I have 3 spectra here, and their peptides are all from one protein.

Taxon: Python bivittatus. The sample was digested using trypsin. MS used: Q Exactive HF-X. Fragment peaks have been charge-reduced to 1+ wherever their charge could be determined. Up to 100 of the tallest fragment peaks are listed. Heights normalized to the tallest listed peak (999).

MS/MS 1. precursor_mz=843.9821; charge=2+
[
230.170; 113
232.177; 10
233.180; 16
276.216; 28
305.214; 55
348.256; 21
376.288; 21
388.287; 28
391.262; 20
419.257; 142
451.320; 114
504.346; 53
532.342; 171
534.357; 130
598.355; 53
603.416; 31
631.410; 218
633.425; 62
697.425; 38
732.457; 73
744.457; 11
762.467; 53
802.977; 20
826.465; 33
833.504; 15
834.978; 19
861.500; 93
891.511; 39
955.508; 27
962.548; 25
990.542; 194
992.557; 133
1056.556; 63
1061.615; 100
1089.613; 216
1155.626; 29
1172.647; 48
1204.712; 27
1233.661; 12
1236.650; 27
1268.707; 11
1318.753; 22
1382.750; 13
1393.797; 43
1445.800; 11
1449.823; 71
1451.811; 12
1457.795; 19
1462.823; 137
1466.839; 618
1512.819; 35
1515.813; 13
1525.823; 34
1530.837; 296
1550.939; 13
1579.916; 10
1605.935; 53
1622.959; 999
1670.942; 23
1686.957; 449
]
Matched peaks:
451.320 y1
598.355 y2
697.425 y3
826.465 y4
955.508 y5
1056.556 y6
1155.626 y7
1268.707 y8
419.257 b1
532.342 b2
631.410 b3
732.457 b4
861.500 b5
990.542 b6
1089.613 b7
1236.650 b8
534.357 y2-CH4SO
633.425 y3-CH4SO
762.467 y4-CH4SO
891.511 y5-CH4SO
992.557 y6-CH4SO
1204.712 y8-CH4SO
1172.647 b8-CH4SO
391.262 a1
504.346 a2
603.416 a3
833.504 a5
962.548 a6
1061.615 a7
834.978 precursor-H2O^2
1686.957 precursor
305.214 tag ion
Proposed peptide: [TMTpro]-NLVTEEVM[Oxidation]K[TMTpro] (secure)

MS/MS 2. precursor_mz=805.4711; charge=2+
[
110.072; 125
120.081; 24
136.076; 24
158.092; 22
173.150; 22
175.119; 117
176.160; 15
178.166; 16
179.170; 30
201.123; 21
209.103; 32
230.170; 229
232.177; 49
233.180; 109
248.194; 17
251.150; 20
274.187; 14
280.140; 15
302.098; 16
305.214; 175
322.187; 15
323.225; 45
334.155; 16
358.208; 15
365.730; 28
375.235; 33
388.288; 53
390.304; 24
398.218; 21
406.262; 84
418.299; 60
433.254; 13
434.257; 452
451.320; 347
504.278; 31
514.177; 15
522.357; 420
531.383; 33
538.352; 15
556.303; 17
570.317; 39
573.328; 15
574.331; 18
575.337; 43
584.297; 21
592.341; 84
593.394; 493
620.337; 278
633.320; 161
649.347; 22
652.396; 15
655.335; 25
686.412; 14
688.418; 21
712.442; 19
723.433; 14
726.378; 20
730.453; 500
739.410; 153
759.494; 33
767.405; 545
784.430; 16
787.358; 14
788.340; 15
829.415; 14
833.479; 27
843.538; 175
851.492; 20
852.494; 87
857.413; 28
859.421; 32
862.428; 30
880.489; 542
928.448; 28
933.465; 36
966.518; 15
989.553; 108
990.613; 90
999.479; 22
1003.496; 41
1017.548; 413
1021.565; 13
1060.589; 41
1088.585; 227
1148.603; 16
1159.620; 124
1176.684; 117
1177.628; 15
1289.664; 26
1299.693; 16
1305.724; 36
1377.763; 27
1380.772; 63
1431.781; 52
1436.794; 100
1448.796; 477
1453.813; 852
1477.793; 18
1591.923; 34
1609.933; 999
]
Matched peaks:
451.320 y1
522.357 y2
593.394 y3
730.453 y4
365.730 y4^2
843.538 y5
990.613 y6
1176.684 y7
434.257 b1
620.337 b2
767.405 b3
880.489 b4
1017.548 b5
1088.585 b6
1159.620 b7
712.442 y4-H2O
406.262 a1
592.341 a2
739.410 a3
852.494 a4
989.553 a5
1060.589 a6
1609.933 precursor
209.103 internal HA
251.150 internal LH
280.140 internal HAA
322.187 internal LHA
334.155 internal WF
398.218 internal FLH
584.297 internal WFLH
110.072 Imm-H
120.081 Imm-F
305.214 tag ion
Proposed peptide: [TMTpro]-EWFLHAAK[TMTpro] (secure)

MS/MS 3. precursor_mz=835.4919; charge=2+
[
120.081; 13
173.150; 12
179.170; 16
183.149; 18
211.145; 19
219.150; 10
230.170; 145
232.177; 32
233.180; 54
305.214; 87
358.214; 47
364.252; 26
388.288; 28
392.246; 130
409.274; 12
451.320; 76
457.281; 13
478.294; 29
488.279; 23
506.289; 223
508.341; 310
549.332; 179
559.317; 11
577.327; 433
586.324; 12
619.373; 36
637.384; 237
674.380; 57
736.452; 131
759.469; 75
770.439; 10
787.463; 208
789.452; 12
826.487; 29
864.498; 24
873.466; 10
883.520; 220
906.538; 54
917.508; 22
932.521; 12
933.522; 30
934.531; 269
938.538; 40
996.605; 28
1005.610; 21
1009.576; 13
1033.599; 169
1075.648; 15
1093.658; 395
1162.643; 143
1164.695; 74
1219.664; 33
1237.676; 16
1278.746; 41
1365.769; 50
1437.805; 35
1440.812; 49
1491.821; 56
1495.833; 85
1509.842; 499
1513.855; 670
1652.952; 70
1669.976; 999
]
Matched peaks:
451.320 y1
508.341 y2
637.384 y3
736.452 y4
883.520 y5
996.605 y6
1093.658 y7
1164.695 y8
1278.746 y9
392.246 b1
506.289 b2
577.327 b3
674.380 b4
787.463 b5
934.531 b6
1033.599 b7
1162.643 b8
1219.664 b9
619.373 y3-H2O
1075.648 y7-H2O
488.279 b2-H2O
559.317 b3-H2O
770.439 b5-NH3
917.508 b6-NH3
364.252 a1
478.294 a2
549.332 a3
759.469 a5
906.538 a6
1005.610 a7
826.487 precursor-H2O^2
1669.976 precursor
183.149 internal PI-CO
211.145 internal PI
358.214 internal PIF
457.281 internal PIFV
586.324 internal PIFVE
120.081 Imm-F
305.214 tag ion
Proposed peptide: [TMTpro]-SNAPIFVEGK[TMTpro] (secure)

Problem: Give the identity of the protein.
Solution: Glucose-6-phosphate isomerase (GPI, A0A9F2WK37).

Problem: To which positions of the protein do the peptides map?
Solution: NLVTEEVMK (31-39), SNAPIFVEGK (80-89), EWFLHAAK (200-207).

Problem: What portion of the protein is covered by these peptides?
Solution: The coverage comes to 27 of 527 residues, or 5%.